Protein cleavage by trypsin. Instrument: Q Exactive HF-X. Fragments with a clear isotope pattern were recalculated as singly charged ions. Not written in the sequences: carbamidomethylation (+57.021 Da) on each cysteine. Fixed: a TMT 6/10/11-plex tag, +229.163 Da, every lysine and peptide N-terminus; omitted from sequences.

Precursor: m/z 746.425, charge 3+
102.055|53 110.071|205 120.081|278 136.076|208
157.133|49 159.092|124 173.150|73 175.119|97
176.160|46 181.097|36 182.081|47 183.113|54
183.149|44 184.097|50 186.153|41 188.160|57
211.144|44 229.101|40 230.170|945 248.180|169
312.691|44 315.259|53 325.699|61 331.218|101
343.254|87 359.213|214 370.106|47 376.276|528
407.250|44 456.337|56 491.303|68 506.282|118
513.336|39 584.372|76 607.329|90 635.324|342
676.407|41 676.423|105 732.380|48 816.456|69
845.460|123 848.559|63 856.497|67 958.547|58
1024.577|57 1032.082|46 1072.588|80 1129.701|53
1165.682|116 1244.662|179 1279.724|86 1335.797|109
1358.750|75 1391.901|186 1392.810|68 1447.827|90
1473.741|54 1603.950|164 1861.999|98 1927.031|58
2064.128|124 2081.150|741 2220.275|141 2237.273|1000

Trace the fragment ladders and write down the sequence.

The precursor ion (m/z 746.425, charge 3+) has a neutral mass of 2236.253 Da.

y series read C-terminus first; origin at water plus a proton (19.018):
y1 376.276: +357.258 = K(+229.16)
y2 491.303: +115.027 = D
y3 848.559: +357.256 = K(+229.16)
y5 1165.682: +317.123 = a gap that may be M + W (this step gives no order)
y6 1279.724: +114.042 = N
y7 1392.810: +113.086 = L/I
Last y -> MH+ (whole peptide): 844.45 = a gap, not read here

b series (read from the N-terminus; start 1.007, a proton):
b1 359.213: +358.206 = E with the terminal +229.16
b2 506.282: +147.069 = F
b3 635.324: +129.042 = E
b4 732.380: +97.056 = P
b5 845.460: +113.080 = L/I
b6 958.547: +113.087 = L/I
b7 1072.588: +114.041 = N
b ion 1861.999: +789.411 = a gap, not read here
The gap from the last b ion to the whole peptide (MH+, less water) is 357.25, which corresponds to K(+229.16)

Result: EFEPLLN{317.123}KDK, incomplete where a mass is shown. I and L are not distinguished.

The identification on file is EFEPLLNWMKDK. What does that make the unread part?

317.123 = WM (calculated 317.120)
Whole peptide: calculated 2236.253 Da, measured 2236.253.

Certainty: very high
Peak annotations: 102.06 = E immonium, 120.08 = F immonium, 159.09 = W immonium, 230.17 = tag ion, 331.22 = a1, 359.21 = b1, 376.28 = y1, 491.30 = y2, 506.28 = b2, 607.33 = a3, 635.32 = b3, 732.38 = b4, 845.46 = b5, 848.56 = y3, 958.55 = b6, 1072.59 = b7, 1165.68 = y5, 1279.72 = y6, 1392.81 = y7, 1862.00 = b11, 2237.27 = p